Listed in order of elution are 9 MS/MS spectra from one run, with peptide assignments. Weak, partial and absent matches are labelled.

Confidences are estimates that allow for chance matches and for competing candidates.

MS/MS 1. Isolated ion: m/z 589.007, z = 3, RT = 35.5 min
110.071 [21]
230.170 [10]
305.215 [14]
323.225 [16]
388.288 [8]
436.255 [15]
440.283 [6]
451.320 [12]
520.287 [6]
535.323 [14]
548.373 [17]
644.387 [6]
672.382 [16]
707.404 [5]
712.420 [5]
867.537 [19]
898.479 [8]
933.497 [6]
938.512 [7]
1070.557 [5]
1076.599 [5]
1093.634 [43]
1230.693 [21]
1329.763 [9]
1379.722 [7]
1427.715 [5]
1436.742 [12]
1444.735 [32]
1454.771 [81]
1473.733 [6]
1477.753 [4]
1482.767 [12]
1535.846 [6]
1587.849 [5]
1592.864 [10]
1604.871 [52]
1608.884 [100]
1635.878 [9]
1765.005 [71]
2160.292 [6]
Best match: [+304.2071]-MVHPEYRPK[+304.2071]
How sure: 99%
Mods: a TMTpro tag on the N-terminus and a TMTpro tag on K9 | Share of listed intensity explained: 41% | Cleavages seen: 6 of 8 | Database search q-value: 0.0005
Peak assignments: 451.32 = y1, 548.37 = y2, 867.54 = y4, 1093.63 = y6, 1230.69 = y7, 1329.76 = y8, 436.26 = b1, 535.32 = b2, 672.38 = b3, 898.48 = b5, 1076.60 = y6-NH3, 644.39 = a3, 1765.01 = p, 110.07 = Imm-H, 305.22 = whole tag

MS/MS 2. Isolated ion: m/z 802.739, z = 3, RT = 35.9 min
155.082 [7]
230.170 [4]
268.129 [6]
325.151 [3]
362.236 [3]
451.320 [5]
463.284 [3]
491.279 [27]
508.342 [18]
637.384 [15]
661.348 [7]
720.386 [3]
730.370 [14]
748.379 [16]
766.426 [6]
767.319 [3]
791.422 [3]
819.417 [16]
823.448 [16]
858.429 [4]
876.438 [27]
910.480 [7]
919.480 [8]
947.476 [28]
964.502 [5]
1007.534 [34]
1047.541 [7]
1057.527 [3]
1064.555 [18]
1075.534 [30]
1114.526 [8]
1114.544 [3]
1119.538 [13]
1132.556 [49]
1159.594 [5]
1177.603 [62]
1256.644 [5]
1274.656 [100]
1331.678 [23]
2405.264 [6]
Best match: [+304.2071]-GEP[+15.9949]GSAGAQGPP[+15.9949]GPSGEEGK[+304.2071]
How sure: 75%
Peak assignments: 451.32 = y1, 508.34 = y2, 637.38 = y3, 766.43 = y4, 823.45 = y5, 910.48 = y6, 1007.53 = y7, 1064.56 = y8, 1177.60 = y9, 1274.66 = y10, 1331.68 = y11, 730.37 = y12++, 362.24 = b1, 491.28 = b2, 661.35 = b4, 748.38 = b5, 819.42 = b6, 876.44 = b7, 947.48 = b8, 1075.53 = b9, 1132.56 = b10, 1159.59 = y9-H2O, 1256.64 = y10-H2O, 858.43 = b7-H2O, 1057.53 = b9-H2O, 1114.54 = b10-H2O, 463.28 = a2, 720.39 = a5, 791.42 = a6, 919.48 = a8, 1047.54 = a9, 155.08 = internal-GP, 268.13 = internal-GPP[+15.9949], 325.15 = internal-GPP[+15.9949]G

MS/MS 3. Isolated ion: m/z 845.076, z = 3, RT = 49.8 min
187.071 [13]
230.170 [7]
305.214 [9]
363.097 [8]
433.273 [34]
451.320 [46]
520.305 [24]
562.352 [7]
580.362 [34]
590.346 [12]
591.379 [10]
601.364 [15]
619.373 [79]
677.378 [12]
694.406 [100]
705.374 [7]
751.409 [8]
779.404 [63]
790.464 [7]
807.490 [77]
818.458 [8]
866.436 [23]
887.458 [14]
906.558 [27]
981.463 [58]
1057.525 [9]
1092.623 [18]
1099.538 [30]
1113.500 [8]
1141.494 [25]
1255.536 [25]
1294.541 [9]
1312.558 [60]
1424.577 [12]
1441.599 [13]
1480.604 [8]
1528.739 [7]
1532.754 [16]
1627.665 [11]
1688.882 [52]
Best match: [+304.2071]-QSVC[+57.0215]SDC[+57.0215]NGEGEVINEK[+304.2071]
How sure: 99%
Mods: a TMTpro tag on the N-terminus, carbamidomethylation on C4, carbamidomethylation on C7 and a TMTpro tag on K17 | Share of listed intensity explained: 84% | Cleavages seen: 15 of 16 | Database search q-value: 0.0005
Peak assignments: 451.32 = y1, 580.36 = y2, 694.41 = y3, 807.49 = y4, 906.56 = y5, 1092.62 = y7, 433.27 = b1, 520.31 = b2, 619.37 = b3, 779.40 = b4, 866.44 = b5, 981.46 = b6, 1141.49 = b7, 1255.54 = b8, 1312.56 = b9, 1441.60 = b10, 1627.67 = b12, 562.35 = y2-H2O, 677.38 = y3-NH3, 790.46 = y4-NH3, 601.36 = b3-H2O, 1294.54 = b9-H2O, 1424.58 = b10-NH3, 1480.60 = b11-H2O, 591.38 = a3, 751.41 = a4, 1113.50 = a7, 187.07 = internal-GE, 363.10 = internal-C[+57.0215]SD, 305.21 = whole tag

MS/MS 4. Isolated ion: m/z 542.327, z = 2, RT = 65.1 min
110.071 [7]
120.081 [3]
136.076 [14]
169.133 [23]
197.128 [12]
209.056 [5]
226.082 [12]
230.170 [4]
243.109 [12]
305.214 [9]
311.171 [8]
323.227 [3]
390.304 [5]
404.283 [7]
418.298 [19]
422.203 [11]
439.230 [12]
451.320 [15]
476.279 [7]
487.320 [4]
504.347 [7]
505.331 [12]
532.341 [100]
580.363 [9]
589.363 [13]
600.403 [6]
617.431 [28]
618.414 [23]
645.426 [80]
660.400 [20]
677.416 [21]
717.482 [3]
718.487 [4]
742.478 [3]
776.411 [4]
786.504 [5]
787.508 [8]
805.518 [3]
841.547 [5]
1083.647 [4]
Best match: [+304.2071]-VQIPVSH
How sure: 95%
Mods: a TMTpro tag on the N-terminus | Share of listed intensity explained: 56% | Cleavages seen: 5 of 6 | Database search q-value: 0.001
Peak assignments: 243.11 = y2, 439.23 = y4, 404.28 = b1, 532.34 = b2, 645.43 = b3, 742.48 = b4, 841.55 = b5, 504.35 = a2, 617.43 = a3, 1083.65 = p, 169.13 = internal-PV-CO, 197.13 = internal-PV, 110.07 = Imm-H, 305.21 = whole tag

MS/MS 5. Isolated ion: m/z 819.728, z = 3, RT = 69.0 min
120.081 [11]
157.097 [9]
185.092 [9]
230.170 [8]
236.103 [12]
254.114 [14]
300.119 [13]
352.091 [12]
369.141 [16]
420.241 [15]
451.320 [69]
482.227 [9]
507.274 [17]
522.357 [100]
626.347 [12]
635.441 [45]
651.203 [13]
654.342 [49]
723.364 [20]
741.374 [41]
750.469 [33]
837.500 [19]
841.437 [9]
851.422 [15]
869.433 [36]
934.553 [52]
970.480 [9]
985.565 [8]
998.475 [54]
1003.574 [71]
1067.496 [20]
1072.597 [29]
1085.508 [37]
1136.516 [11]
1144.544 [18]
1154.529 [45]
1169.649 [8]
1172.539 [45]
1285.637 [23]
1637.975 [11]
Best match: [+304.2071]-DSFSQESSPSS[+79.9663]PSDLAK[+304.2071]
How sure: 90%
Not ruled out: [+304.2071]-DSFSQESSPS[+79.9663]SPSDLAK[+304.2071] [5%]
The peaks do not settle the modification site.
Mods: a TMTpro tag on the N-terminus, phosphorylation on S11 and a TMTpro tag on K17 | Share of listed intensity explained: 88% | Cleavages seen: 14 of 16 | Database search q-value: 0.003
Peak assignments (best match): 451.32 = y1, 522.36 = y2, 635.44 = y3, 750.47 = y4, 837.50 = y5, 934.55 = y6, 1285.64 = y9, 420.24 = b1, 507.27 = b2, 654.34 = b3, 741.37 = b4, 869.43 = b5, 998.48 = b6, 1085.51 = b7, 1172.54 = b8, 1003.57 = y7-H3PO4, 970.48 = y16-H3PO4++, 723.36 = b4-H2O, 851.42 = b5-H2O, 1067.50 = b7-H2O, 1154.53 = b8-H2O, 626.35 = a3, 841.44 = a5, 1144.54 = a8, 157.10 = internal-SP-CO, 185.09 = internal-SP, 300.12 = internal-PSD, 352.09 = internal-PSS[+79.9663], 651.20 = internal-PSS[+79.9663]PSD, 120.08 = Imm-F

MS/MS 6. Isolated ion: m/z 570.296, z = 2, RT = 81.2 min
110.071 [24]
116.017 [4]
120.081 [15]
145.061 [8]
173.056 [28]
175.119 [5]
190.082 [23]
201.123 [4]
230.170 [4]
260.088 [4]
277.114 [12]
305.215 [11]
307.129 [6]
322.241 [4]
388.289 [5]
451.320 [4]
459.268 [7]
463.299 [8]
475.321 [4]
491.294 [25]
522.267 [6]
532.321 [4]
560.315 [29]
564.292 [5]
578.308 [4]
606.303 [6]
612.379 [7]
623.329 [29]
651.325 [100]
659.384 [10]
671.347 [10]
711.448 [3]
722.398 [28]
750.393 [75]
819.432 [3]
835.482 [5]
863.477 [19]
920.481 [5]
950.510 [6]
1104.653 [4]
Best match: [+304.2071]-WC[+57.0215]VLSGN
How sure: 95%
Mods: a TMTpro tag on the N-terminus and carbamidomethylation on C2 | Share of listed intensity explained: 69% | Cleavages seen: 5 of 6 | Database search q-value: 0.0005
Peak assignments: 190.08 = y2, 277.11 = y3, 491.29 = b1, 651.33 = b2, 750.39 = b3, 863.48 = b4, 950.51 = b5, 173.06 = y2-NH3, 260.09 = y3-NH3, 463.30 = a1, 623.33 = a2, 722.40 = a3, 835.48 = a4, 145.06 = internal-SG, 201.12 = internal-LS, 305.22 = whole tag

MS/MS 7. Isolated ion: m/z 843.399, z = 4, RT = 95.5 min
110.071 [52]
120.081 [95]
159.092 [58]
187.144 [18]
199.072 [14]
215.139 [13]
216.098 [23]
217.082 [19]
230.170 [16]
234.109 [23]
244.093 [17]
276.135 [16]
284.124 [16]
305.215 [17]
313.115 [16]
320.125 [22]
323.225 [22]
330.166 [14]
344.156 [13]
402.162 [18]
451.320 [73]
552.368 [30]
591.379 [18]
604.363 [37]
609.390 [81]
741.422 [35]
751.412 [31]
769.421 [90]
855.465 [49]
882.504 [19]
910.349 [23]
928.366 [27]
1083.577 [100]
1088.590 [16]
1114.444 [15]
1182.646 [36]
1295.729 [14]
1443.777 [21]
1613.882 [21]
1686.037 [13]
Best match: QSNEEGPGEWLTLDSQAIMADSEIC[+57.0215]GTK[+304.2071]
How sure: 90%
Mods: carbamidomethylation on C25 and a TMTpro tag on K28 | Share of listed intensity explained: 52% | Cleavages seen: 8 of 27 | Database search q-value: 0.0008
Peak assignments: 451.32 = y1, 552.37 = y2, 609.39 = y3, 769.42 = y4, 882.50 = y5, 216.10 = b2, 928.37 = b9, 1114.44 = b10, 591.38 = y3-H2O, 751.41 = y4-H2O, 199.07 = b2-NH3, 313.12 = b3-NH3, 910.35 = b9-H2O, 187.14 = internal-LT-CO, 215.14 = internal-LT, 217.08 = internal-SE, 244.09 = internal-NE, 284.12 = internal-EGP, 330.17 = internal-TLD, 402.16 = internal-DSQA, 159.09 = Imm-W, 305.22 = whole tag

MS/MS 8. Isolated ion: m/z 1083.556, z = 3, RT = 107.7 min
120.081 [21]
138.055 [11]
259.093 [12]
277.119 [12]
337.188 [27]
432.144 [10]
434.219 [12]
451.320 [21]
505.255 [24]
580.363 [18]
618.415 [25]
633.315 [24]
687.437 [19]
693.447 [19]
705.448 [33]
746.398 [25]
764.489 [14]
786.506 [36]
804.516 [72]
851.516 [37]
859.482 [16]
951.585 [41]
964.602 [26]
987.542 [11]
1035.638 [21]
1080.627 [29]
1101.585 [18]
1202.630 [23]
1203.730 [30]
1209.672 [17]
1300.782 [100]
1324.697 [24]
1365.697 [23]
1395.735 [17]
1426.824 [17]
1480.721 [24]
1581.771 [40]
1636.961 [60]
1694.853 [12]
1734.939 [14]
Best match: [+304.2071]-SLLSVFEEDAGTLTDYTNQLLQAMQR with an M+1 precursor
How sure: 99%
Mods: a TMTpro tag on the N-terminus | Share of listed intensity explained: 59% | Cleavages seen: 20 of 25 | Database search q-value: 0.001
Peak assignments: 434.22 = y3, 505.26 = y4, 633.32 = y5, 746.40 = y6, 859.48 = y7, 987.54 = y8, 1101.59 = y9, 1202.63 = y10, 1365.70 = y11, 1480.72 = y12, 1581.77 = y13, 1694.85 = y14, 618.42 = b3, 705.45 = b4, 804.52 = b5, 951.59 = b6, 1080.63 = b7, 1209.67 = b8, 1324.70 = b9, 1395.74 = b10, 687.44 = b4-H2O, 786.51 = b5-H2O, 259.09 = internal-EE, 277.12 = internal-FE, 120.08 = Imm-F

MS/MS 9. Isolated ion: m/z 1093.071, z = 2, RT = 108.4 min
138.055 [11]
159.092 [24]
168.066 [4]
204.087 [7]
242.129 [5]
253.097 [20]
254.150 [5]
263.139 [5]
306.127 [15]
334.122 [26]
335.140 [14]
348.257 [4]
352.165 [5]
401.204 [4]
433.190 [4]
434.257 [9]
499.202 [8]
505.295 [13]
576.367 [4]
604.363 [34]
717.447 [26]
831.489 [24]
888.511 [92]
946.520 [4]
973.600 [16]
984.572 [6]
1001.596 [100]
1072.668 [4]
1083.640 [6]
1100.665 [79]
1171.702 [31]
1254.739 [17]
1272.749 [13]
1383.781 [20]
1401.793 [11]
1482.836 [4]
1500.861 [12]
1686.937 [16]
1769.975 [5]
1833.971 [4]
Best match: [+304.2071]-EAVLNGLVATEVWM[+15.9949]WF
How sure: 99%
Mods: a TMTpro tag on the N-terminus and oxidation on M14 | Share of listed intensity explained: 89% | Cleavages seen: 14 of 15 | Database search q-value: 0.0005
Peak assignments: 352.17 = y2, 499.20 = y3, 434.26 = b1, 505.30 = b2, 604.36 = b3, 717.45 = b4, 831.49 = b5, 888.51 = b6, 1001.60 = b7, 1100.67 = b8, 1171.70 = b9, 1272.75 = b10, 1401.79 = b11, 1500.86 = b12, 1686.94 = b13, 1833.97 = b14, 984.57 = b7-NH3, 1083.64 = b8-NH3, 1254.74 = b10-H2O, 1383.78 = b11-H2O, 1769.98 = b14-CH4SO, 576.37 = a3, 973.60 = a7, 1072.67 = a8, 306.13 = internal-WM[+15.9949]-CO, 334.12 = internal-WM[+15.9949], 401.20 = internal-VATE, 433.19 = internal-VWM[+15.9949], 159.09 = Imm-W

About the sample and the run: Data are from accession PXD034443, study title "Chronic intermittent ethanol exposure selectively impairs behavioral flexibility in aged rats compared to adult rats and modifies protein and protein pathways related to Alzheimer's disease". Organism(s): Rattus norvegicus. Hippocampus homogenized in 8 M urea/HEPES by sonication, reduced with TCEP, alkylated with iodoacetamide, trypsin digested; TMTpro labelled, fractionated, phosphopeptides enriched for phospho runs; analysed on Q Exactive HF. Sample details: material: hippocampus; time: young adult (8 weeks old at start); tmt mix: ethanol gavage and water gavage rats; fraction: 11. The digest was prepared with trypsin. Instrument | Q Exactive HF.